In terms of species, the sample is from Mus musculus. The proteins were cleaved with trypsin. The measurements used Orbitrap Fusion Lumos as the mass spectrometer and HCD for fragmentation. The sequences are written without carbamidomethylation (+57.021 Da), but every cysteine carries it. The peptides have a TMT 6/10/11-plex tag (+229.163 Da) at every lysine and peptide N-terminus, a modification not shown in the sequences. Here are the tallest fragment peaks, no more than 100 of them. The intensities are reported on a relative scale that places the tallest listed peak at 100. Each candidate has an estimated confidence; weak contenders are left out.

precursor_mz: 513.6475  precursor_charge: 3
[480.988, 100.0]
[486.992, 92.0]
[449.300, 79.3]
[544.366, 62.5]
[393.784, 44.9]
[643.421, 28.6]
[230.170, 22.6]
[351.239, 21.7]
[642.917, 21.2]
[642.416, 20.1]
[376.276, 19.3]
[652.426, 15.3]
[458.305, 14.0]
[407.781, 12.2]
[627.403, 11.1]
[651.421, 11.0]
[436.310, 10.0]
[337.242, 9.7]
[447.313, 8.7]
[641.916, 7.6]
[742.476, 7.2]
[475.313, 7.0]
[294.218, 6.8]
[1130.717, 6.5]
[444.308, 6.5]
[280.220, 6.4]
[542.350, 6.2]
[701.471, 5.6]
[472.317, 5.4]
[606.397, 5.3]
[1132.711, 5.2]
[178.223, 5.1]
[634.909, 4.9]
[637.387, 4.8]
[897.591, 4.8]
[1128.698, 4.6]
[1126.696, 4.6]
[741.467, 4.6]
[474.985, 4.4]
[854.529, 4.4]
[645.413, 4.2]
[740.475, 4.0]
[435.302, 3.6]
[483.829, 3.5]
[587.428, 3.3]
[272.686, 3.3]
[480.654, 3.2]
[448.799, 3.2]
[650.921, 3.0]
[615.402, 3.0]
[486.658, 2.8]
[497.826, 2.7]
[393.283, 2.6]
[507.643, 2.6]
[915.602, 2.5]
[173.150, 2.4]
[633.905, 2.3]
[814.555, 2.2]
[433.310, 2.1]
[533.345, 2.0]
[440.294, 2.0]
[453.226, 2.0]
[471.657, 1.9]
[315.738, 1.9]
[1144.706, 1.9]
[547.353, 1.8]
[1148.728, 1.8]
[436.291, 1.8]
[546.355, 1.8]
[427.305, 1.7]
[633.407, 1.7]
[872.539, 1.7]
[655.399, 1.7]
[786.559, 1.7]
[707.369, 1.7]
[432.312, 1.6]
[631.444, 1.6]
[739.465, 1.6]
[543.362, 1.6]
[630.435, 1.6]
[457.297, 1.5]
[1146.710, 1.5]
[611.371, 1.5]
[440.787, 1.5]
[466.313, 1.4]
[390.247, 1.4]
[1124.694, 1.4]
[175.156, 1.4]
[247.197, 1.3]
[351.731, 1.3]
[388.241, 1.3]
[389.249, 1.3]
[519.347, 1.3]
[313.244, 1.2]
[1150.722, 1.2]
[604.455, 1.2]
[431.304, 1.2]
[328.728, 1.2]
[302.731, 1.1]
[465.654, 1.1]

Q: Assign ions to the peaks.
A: {"whole tag": 230.170, "y3++": 272.686, "b1++": 294.218, "b2++": 351.239, "y1": 376.276, "b3++": 407.781, "y2": 447.313, "b4-H3PO4++": 449.300, "parent-H3PO4+++": 480.988, "b5-H3PO4++": 497.826, "parent-H2O+++": 507.643, "b6-H3PO4++": 533.345, "y3": 544.366, "b1": 587.428, "y4-H3PO4": 627.403, "b2": 701.471, "y4-H2O": 707.369, "a3": 786.559, "b3": 814.555, "y6-H3PO4": 854.529, "b4-H3PO4": 897.591}

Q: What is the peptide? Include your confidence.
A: KNIT(ph)PAK, probability 0.99

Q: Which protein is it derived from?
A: Nucleolin (Ncl, P09405), residues 96 to 102.